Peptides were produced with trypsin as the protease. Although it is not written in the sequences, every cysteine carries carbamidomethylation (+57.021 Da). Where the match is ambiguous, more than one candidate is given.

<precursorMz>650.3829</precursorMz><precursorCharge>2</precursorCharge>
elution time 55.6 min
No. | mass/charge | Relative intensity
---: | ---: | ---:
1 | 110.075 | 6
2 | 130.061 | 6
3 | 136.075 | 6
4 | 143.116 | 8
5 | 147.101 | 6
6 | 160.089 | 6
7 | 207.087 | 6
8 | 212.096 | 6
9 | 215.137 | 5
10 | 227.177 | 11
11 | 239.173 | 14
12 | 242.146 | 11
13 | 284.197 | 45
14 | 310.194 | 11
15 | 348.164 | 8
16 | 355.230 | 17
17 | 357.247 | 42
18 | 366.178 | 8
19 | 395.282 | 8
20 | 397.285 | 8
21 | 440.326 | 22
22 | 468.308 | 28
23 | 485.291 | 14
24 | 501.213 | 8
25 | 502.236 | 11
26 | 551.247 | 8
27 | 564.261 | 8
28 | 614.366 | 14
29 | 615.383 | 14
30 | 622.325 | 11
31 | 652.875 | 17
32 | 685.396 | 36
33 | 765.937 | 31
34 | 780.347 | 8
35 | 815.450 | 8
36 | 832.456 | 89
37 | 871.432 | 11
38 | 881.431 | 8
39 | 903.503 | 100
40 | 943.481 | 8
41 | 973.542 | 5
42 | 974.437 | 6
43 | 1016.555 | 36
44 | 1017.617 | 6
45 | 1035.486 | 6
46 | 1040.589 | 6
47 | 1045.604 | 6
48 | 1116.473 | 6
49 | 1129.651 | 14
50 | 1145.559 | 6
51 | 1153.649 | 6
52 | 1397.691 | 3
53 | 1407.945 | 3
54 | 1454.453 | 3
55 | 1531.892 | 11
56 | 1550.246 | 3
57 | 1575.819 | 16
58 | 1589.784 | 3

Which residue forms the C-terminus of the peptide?
Lysine (K).

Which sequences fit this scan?
GLLLAFAEQPIK (confident)

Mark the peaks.
  357.247 y3
  485.291 y4
  614.366 y5
  685.396 y6
  832.456 y7
  903.503 y8
  1016.555 y9
  1129.651 y10
  284.197 b3
  397.285 b4
  468.308 b5
  615.383 b6
  815.450 b8
  1040.589 b10
  1153.649 b11
  143.116 a2
  440.326 a5
  227.177 internal LL